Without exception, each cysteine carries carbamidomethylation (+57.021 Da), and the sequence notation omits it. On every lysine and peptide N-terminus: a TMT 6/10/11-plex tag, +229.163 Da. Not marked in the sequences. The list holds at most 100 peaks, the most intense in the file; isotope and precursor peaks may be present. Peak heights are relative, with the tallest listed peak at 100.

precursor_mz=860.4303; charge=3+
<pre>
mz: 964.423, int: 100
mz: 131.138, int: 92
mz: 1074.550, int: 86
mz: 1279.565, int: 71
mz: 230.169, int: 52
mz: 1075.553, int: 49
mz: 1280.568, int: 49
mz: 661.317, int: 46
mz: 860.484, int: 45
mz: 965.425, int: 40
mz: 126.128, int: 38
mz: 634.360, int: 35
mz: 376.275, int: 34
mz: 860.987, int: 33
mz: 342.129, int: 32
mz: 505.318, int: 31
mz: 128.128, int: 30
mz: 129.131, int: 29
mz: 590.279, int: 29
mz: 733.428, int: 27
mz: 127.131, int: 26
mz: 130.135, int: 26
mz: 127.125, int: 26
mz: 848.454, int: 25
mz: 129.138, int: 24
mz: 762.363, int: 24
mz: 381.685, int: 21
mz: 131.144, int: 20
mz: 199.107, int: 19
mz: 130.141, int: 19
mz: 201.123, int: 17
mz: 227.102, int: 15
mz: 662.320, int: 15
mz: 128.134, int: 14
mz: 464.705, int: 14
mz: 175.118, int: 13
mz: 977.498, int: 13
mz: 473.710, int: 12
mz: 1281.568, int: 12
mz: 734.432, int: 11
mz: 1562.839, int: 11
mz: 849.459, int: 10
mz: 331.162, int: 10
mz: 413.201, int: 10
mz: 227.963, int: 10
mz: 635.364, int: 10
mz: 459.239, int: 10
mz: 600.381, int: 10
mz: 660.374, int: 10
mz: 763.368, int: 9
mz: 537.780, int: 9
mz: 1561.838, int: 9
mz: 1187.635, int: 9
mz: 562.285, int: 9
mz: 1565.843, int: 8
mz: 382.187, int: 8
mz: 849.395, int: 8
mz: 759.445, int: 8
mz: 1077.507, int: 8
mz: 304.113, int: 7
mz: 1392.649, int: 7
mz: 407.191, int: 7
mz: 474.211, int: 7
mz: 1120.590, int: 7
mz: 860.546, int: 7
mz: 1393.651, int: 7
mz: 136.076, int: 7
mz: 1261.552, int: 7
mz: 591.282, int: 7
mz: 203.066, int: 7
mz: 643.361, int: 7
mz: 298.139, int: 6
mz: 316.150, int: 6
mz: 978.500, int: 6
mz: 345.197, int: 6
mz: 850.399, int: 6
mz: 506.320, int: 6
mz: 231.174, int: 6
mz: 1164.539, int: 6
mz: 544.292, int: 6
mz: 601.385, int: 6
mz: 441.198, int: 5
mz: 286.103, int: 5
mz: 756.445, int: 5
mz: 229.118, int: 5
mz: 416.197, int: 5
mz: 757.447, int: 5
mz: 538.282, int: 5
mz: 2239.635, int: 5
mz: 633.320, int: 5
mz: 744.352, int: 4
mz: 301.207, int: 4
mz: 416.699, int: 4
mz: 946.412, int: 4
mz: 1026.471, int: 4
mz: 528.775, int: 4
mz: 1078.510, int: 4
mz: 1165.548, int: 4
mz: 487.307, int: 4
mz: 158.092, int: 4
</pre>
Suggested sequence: DNMATSDLSDILPEDVEEK - 99%
Mods: only the fixed ones; Elemental formula: C103[13C]8H181N23[15N]2O42S; Monoisotopic mass: 2578.2726 Da; Precursor mass error: -1.4 ppm; Matched intensity: 81%; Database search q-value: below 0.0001; Order not shown by the fragments: none
Fragment annotation: 126.128 (reporter ion); 127.125 (reporter ion); 127.131 (reporter ion); 128.128 (reporter ion); 128.134 (reporter ion); 129.131 (reporter ion); 129.138 (reporter ion); 130.135 (reporter ion); 130.141 (reporter ion); 131.138 (reporter ion); 131.144 (reporter ion); 199.107 (internal PE-CO); 201.123 (internal LS); 203.066 (internal SD); 227.102 (internal PE); 229.118 (internal DL); 230.169 (cleaved tag); 231.174 (cleaved tag iso1); 286.103 (internal TSD-H2O); 298.139 (internal SDL-H2O); 304.113 (internal TSD); 316.150 (internal SDL); 342.129 (internal PED); 345.197 (b1); 376.275 (y1); 441.198 (internal PEDV); 459.239 (b2); 487.307 (y2-H2O); 505.318 (y2); 506.320 (y2 iso1); 528.775 (y7-H2O++); 537.780 (y7++); 538.282 (y7++ iso1); 562.285 (a3); 590.279 (b3); 591.282 (b3 iso1); 633.320 (a4); 634.360 (y3); 635.364 (y3 iso1); 661.317 (b4); 662.320 (b4 iso1); 733.428 (y4); 734.432 (y4 iso1); 744.352 (b5-H2O); 762.363 (b5); 763.368 (b5 iso1); 848.454 (y5); 849.395 (b6); 849.459 (y5 iso1); 850.399 (b6 iso1); 946.412 (b7-H2O); 964.423 (b7); 965.425 (b7 iso1); 977.498 (y6); 978.500 (y6 iso1); 1074.550 (y7); 1075.553 (y7 iso1); 1077.507 (b8); 1078.510 (b8 iso1); 1164.539 (b9); 1165.548 (b9 iso1); 1187.635 (y8); 1261.552 (b10-H2O); 1279.565 (b10); 1280.568 (b10 iso1); 1281.568 (b10 iso2); 1392.649 (b11); 1393.651 (b11 iso1)

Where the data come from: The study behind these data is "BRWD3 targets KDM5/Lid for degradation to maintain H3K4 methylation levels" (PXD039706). Source species: Drosophila melanogaster. Recorded for this sample: material: embryos; time: 18-24 h after egg laying; extract: anti-HA immunoprecipitation; mixed conditions: BRWD3-HA IP and Oregon-R control IP, 3 replicates each. Enzymatic digestion was performed using trypsin. Spectra were acquired by HCD fragmentation; the instrument was Orbitrap Fusion.